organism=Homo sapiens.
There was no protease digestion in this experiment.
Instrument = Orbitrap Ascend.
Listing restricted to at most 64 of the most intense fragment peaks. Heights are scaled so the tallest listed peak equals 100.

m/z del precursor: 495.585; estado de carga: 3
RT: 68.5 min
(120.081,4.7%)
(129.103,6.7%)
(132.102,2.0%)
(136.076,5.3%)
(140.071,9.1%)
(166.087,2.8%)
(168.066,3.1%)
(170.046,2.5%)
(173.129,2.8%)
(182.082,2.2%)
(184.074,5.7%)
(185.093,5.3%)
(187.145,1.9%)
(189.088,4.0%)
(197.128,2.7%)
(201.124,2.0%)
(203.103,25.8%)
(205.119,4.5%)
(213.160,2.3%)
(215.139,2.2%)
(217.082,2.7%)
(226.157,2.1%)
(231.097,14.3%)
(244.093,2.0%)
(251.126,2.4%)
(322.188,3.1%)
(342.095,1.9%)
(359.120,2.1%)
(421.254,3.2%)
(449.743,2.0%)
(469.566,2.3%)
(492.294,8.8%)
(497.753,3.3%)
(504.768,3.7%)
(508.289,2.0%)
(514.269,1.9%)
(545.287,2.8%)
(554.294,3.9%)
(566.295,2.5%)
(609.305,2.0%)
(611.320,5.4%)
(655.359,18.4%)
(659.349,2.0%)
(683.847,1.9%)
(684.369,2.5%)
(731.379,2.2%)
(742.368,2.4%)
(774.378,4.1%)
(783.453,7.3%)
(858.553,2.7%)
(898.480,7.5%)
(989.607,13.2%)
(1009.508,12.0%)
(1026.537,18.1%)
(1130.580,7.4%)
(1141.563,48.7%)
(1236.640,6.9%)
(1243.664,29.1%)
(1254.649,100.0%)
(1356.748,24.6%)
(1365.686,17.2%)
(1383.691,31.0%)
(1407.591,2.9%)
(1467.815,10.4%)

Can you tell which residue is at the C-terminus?
Phenylalanine, written F.

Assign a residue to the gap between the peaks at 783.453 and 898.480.
Measured gap 115.027 versus residue mass 115.027: a match to aspartate (D).

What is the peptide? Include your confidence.
TEIDQDKYAVRF
Assignment confidence: very strong
Alternatives: none found

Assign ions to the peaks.
ion	m/z
y1	166.087
y2	322.188
y3	421.254
y4	492.294
y5	655.359
y6	783.453
y7	898.480
y7++	449.743
y8	1026.537
y9	1141.563
y10	1254.649
y11	1383.691
b2	231.097
y8-NH3	1009.508
y8-H2O++	504.768
y10-H2O	1236.640
y11-H2O	1365.686
a2	203.103
int(DQ)	244.093
int(DQD)	359.120
Imm-F	120.081
Imm-Y	136.076

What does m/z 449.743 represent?
The signal at m/z 449.743 is annotated y7++: the last 7 residues (DKYAVRF), charge 2+.

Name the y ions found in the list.
y1, y2, y3, y4, y5, y6, y7, y8, y9, y10 and y11.